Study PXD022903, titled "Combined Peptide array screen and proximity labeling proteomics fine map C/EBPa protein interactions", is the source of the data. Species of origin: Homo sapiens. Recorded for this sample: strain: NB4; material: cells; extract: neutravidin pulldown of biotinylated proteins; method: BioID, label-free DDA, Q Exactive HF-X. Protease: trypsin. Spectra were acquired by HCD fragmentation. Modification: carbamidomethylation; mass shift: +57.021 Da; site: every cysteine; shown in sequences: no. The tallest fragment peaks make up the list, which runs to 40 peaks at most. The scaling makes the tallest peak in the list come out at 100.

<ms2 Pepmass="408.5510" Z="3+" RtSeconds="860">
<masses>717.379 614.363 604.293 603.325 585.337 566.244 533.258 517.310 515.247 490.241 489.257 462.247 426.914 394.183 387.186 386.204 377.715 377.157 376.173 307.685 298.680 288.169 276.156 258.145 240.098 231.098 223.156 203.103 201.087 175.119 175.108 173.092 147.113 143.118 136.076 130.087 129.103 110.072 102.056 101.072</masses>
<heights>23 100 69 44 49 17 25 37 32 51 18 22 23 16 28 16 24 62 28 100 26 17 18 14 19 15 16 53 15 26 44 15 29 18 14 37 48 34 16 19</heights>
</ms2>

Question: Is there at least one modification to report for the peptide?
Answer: None.

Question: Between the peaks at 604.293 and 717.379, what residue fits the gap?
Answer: Spacing 113.086 -> leucine or isoleucine (L/I), residue mass 113.084.

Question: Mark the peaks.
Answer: 147.113 is y1 +K; 276.156 is y2 +E; 533.258 is y4 +EQ; 604.293 is y5 +A; 717.379 is y6 +L; 394.183 is b3 +QQH; 129.103 is y1-H2O; 130.087 is y1-NH3; 258.145 is y2-H2O; 386.204 is y3-H2O; 387.186 is y3-NH3; 515.247 is y4-H2O; 240.098 is b2-NH3; 376.173 is b3-H2O; 377.157 is b3-NH3; 489.257 is b4-H2O; 490.241 is b4-NH3; 603.325 is b5-NH3; 101.072 is a1; 173.092 is internal-AE-CO; 201.087 is internal-AE; 102.056 is Imm-E; 110.072 is Imm-H

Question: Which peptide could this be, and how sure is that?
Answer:
1. QQHLLAEQEK (prob. 0.99)

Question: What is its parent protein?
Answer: Mastermind-like protein 1 (MAML1, Q92585), residues 650 to 659.